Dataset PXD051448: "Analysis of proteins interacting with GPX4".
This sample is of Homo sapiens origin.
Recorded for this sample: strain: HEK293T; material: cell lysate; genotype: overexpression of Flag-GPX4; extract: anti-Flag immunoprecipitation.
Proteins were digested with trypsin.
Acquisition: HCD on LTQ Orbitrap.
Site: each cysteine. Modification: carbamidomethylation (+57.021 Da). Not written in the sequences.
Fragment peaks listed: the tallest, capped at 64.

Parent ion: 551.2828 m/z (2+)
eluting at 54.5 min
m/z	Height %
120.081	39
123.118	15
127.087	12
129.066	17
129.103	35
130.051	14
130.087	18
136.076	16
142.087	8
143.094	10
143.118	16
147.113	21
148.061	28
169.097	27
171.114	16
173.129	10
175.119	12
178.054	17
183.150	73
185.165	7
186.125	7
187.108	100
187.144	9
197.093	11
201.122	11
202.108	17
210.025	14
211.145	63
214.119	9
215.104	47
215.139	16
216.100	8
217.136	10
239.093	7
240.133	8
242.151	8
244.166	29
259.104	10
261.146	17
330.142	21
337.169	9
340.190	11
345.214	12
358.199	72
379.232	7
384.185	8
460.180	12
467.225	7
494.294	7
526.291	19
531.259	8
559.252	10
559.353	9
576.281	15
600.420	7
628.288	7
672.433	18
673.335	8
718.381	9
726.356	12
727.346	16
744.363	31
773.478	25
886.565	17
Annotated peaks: 120.081 is imm. F | 130.051 is y1-H2O+ | 148.061 is y1+ | 186.125 is a2+ | 197.093 is b2-NH3+ | 214.119 is b2+ | 216.100 is int SGA | 259.104 is int NSG | 261.146 is y2+ | 330.142 is int NSGA | 340.190 is y3-H2O+ | 358.199 is y3+ | 526.291 is y5+ | 559.252 is b6-NH3+ | 576.281 is b6+ | 673.335 is b7+ | 726.356 is b8-H2O+ | 727.346 is b8-NH3+ | 744.363 is b8+
Peptide candidates:
1. VNSGAFPAPIE | confident
Modifications: none
Elemental formula: C50H76N12O16
Theoretical neutral mass: 1100.5502 Da
Backbone bonds with an ion: 6 of 10
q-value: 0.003
Neutral mass: 1100.551 Da
Specificity: one end was not made by the enzyme